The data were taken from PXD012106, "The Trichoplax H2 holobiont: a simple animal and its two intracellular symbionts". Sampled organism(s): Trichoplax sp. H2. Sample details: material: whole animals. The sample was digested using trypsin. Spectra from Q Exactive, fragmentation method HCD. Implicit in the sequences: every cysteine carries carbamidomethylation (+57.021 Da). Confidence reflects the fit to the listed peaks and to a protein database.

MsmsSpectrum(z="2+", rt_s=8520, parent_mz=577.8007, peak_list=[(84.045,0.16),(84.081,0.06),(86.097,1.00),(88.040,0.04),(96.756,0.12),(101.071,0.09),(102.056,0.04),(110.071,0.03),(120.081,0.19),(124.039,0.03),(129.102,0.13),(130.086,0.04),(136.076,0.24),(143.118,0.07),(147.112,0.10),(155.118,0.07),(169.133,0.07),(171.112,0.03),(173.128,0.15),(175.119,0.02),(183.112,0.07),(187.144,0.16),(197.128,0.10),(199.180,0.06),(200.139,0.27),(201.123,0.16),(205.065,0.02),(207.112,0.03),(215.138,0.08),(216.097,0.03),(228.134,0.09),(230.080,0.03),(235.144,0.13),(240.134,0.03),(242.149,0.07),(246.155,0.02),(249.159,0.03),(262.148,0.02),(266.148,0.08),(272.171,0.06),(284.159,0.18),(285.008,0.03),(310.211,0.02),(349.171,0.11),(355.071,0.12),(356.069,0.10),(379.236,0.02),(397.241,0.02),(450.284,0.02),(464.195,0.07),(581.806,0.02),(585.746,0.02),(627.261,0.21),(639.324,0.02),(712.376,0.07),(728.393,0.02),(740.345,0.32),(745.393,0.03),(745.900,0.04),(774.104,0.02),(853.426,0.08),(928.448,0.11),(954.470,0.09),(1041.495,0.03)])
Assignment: LSTILYDSDK
How sure: high, 99%
Modifications: none | Formula: C51H83N11O19 | Bond coverage: 8 of 9 | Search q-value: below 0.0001
Annotated peaks: imm. L/I 86.097 | y6 740.345 | imm. Y 136.076 | y5 627.261 | b3-H2O 284.159 | internal TI-CO 187.144 | b2 201.123 | a2 173.128 | y1-H2O 129.102 | y3 349.171 | y1 147.112 | internal TI-H2O 197.128 | y8 954.470 | y7 853.426 | internal TI 215.138 | y4 464.195 | b2-H2O 183.112 | imm. K-NH3 84.081 | y1-NH3 130.086 | imm. D 88.040 | y9 1041.495 | b4-H2O 397.241